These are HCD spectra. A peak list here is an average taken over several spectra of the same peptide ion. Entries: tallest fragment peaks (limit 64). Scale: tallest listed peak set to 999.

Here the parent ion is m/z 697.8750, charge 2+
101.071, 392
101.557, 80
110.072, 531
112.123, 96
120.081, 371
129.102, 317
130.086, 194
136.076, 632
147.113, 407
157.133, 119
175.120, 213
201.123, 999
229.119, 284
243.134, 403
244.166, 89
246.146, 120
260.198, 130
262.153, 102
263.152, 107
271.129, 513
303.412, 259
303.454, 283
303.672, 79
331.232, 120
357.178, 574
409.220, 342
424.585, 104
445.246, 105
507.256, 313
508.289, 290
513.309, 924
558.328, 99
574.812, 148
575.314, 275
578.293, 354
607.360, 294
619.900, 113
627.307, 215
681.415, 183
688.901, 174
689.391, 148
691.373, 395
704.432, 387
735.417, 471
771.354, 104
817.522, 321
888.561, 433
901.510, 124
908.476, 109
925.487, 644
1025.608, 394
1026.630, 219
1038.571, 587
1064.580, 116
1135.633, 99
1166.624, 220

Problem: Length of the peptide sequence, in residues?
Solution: A total of 11 residues.

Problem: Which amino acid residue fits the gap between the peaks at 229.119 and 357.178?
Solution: The gap is 128.059, which matches glutamine (Q), residue mass 128.059.

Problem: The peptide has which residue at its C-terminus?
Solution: R, arginine.

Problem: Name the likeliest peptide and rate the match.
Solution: DIQLW[Trp->Kynurenin]QVVFSR (firm)

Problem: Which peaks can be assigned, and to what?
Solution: y1 = 175.120, y2 = 262.153, y3 = 409.220, y4 = 508.289, y5 = 607.360, y6 = 735.417, y7 = 925.487, y8 = 1038.571, y9 = 1166.624, b2 = 229.119, b3 = 357.178, y7-NH3 = 908.476, y9-H2O 2+ = 574.812, y9-NH3 2+ = 575.314, a2 = 201.123, imm. Q = 101.071, imm. F = 120.081

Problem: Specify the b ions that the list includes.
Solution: b2 and b3.

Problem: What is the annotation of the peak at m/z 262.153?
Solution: Ion: y2. m/z: 262.153. Corresponds to the last 2 residues (SR), charge 1+.

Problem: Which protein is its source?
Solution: Cyclopropane-fatty-acyl-phospholipid synthase (cfa, P0A9H7), residues 362 to 372.

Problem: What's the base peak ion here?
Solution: That's a2 at m/z 201.123, in other words the first 2 residues (DI), charge 1+, minus CO.